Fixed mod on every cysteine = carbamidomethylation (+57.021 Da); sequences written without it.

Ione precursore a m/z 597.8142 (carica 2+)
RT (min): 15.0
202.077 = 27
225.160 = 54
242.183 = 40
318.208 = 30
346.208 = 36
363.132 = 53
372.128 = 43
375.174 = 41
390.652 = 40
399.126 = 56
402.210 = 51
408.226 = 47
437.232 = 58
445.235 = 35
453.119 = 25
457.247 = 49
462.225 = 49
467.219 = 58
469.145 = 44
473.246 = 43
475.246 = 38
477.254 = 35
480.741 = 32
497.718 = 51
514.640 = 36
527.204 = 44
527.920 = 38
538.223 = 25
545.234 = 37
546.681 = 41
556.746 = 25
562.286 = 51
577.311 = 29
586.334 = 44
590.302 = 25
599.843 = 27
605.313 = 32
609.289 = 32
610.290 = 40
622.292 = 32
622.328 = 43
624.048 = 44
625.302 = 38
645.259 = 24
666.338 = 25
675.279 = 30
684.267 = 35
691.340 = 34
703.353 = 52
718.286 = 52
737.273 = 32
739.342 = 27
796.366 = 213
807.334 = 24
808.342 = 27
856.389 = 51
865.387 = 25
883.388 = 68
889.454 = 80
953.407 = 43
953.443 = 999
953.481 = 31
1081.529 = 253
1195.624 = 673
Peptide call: IKPM[+15.9949]STATMAK
Assignment confidence: strong
PTMs: oxidation on M4
Precursor error: -0.8 ppm
Explained intensity: 33%
Bonds covered: 4 of 10
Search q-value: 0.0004
From protein: Fructose-1,6-bisphosphate aldolase (CCNA_03360, A0A0H3CBD8)
Organism: Caulobacter vibrioides
Neutral mass: 1193.614 Da
Residues the ladder does not order: M4-S5, T6-K11
Peak annotations: 953.443 (y9), 1081.529 (y10), 225.160 (b2-NH3), 856.389 (y8), 622.328 (y6), 242.183 (b2), 691.340 (y7-H2O)

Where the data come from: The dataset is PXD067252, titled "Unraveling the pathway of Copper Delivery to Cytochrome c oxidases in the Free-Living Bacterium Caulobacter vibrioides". The sample derives from Caulobacter vibrioides NA1000. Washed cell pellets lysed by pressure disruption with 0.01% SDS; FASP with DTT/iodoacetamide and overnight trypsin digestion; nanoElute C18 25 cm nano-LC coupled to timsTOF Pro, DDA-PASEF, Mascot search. The sample: strain: NA1000; material: whole cells. The protein sample was treated with trypsin for digestion. Acquisition instrument: timsTOF Pro.